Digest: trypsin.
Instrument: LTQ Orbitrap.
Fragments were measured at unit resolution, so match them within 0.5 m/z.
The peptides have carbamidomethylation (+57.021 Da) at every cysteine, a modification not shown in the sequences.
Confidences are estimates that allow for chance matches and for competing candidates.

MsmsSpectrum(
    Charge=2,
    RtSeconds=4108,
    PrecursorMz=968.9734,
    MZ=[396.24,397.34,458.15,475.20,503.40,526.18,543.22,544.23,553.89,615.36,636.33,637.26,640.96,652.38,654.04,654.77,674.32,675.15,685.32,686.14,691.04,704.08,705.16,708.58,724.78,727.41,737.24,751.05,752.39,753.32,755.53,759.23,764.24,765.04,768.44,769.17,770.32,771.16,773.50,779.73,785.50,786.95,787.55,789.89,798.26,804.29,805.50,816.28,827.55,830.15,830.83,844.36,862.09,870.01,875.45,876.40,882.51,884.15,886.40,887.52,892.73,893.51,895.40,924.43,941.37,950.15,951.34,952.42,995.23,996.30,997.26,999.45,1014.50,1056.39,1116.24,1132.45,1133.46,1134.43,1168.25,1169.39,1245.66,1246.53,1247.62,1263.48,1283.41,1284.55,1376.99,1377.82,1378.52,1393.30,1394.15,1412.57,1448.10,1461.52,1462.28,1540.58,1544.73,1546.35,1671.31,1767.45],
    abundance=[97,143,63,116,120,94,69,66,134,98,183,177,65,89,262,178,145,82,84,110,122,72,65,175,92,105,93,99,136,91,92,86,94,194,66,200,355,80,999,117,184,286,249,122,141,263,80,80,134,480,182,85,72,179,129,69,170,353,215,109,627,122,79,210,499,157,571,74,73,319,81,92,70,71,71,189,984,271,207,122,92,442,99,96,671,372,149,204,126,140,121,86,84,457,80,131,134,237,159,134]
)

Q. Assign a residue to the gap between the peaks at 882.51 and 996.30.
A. Gap of 113.79 observed, consistent with residue mass 114.04 for asparagine (N).

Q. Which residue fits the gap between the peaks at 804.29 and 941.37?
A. The residue matching the gap of 137.08 is histidine (H), residue mass 137.06.

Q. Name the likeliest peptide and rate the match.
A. YNNPAMLHNIDQEMLK(+6)
Confidence in the match: 0.99

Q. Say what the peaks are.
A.
397.34	y3
526.18	y4
654.04	y5
769.17	y6
882.51	y7
996.30	y8
1133.46	y9
1246.53	y10
724.78	y12^2
773.50	y13^2
830.15	y14^2
691.04	b6
804.29	b7
941.37	b8
1168.25	b10
1283.41	b11
1540.58	b13
892.73	b15^2
1116.24	y9-NH3
543.22	b5-NH3
997.26	y8 iso1
1134.43	y9 iso1
1169.39	b10 iso1
1247.62	y10 iso1
1284.55	b11 iso1

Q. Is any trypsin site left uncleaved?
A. Zero missed sites.

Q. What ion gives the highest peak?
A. The ion y13^2 gives the peak at m/z 773.50; it corresponds to the last 13 residues (PAMLHNIDQEMLK), charge 2+.

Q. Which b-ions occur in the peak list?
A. b6, b7, b8, b10, b11, b13 and b15.